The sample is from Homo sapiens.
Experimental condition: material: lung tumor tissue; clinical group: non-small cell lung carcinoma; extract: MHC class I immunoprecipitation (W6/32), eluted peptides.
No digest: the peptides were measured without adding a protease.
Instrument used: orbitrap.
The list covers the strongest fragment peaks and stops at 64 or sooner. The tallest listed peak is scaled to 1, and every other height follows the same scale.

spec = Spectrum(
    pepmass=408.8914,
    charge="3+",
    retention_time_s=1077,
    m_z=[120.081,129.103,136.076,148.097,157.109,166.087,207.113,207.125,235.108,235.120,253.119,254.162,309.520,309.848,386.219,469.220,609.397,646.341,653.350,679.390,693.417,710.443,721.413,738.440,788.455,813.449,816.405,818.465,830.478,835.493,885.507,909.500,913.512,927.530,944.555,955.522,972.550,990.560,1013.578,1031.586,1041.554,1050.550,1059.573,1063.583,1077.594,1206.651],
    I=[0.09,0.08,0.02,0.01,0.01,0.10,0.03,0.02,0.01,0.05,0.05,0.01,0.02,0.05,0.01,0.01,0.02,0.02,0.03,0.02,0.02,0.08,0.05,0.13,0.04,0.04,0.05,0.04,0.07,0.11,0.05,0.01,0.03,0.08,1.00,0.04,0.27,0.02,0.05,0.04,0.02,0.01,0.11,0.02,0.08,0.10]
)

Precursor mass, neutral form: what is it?
1223.652 Da, where the mass equals 3 times (m/z − 1.00728).

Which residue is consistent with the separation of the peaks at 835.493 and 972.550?
The distance between the peaks is 137.057, which fits the residue mass of histidine (H), 137.059.

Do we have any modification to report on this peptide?
Negative.

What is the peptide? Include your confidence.
RPRKAEPHSF
Match probability: 99%

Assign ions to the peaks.
imm F 120.081, y1 166.087, y2-H2O 235.108, y2 253.119, b2 254.162, y4-H2O 469.220, b5 609.397, int PRKAEP 679.390, a6 710.443, b6-NH3 721.413, b6 738.440, b7-NH3 818.465, b7 835.493, a8 944.555, b8-NH3 955.522, b8 972.550, y9-H2O 1050.550

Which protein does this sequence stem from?
Tensin-2 (TNS2, Q63HR2), residues 25 to 34.

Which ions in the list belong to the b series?
b2, b5, b6, b7 and b8.